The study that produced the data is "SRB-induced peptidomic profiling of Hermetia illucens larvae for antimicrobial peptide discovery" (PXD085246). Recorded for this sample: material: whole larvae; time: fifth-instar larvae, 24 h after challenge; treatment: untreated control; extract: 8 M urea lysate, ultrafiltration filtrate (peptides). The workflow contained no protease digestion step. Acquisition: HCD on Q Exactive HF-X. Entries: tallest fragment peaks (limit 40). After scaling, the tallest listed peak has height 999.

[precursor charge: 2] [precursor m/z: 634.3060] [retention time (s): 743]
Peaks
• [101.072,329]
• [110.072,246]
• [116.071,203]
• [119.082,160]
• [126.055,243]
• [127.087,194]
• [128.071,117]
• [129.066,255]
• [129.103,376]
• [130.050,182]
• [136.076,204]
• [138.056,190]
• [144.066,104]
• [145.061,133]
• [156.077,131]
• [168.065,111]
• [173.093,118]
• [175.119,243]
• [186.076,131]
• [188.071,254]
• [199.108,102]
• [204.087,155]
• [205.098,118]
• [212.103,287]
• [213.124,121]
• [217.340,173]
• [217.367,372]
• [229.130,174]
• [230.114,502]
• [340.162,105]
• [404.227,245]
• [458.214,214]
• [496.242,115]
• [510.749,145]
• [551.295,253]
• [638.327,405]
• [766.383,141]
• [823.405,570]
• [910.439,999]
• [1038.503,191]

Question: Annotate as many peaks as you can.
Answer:
  175.119 y1
  404.227 y4
  551.295 y5
  638.327 y6
  766.383 y7
  823.405 y8
  910.439 y9
  1038.503 y10
  129.066 b2
  230.114 b3
  510.749 y10-18^2
  212.103 b3-18
  340.162 b4-18
  101.072 a2
  145.061 int. SG
  173.093 int. AT
  205.098 int. FG

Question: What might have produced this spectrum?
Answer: GATQSGQSFGATR
Certainty: 99%

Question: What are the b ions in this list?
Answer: b2 and b3.

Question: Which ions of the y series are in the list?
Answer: y1, y4, y5, y6, y7, y8, y9 and y10.